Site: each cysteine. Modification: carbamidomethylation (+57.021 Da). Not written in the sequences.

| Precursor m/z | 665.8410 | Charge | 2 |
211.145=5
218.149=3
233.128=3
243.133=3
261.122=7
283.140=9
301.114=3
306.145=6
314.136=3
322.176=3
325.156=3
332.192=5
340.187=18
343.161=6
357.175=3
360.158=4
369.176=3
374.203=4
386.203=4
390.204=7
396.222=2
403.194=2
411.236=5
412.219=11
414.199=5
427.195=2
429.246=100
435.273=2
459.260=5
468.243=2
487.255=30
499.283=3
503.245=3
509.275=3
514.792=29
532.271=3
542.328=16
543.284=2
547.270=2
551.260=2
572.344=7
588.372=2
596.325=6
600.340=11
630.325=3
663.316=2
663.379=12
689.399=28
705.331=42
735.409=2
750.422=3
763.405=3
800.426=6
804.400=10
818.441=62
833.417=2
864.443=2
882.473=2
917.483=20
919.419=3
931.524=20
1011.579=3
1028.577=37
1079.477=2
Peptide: GADGILVPGGFGDR
Probability: 0.90
Modified residues: none
Share of listed intensity explained: 14%
Bonds covered: 5 of 13
Precursor neutral mass: 1329.667 Da
Residues whose order the peaks leave open: G1-G4, P8-G9, G10-R14
Peak annotations: 301.114 [b4]; 386.203 [a5]; 414.199 [b5]; 509.275 [b6-H2O]; 551.260 [y5]; 705.331 [y7]; 804.400 [y8]; 917.483 [y9]

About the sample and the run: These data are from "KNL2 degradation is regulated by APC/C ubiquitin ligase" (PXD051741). Sample from Arabidopsis thaliana. Experimental condition: extract: IgG bead affinity purification, in-gel tryptic digest. The digest was prepared with trypsin. Instrument | maXis.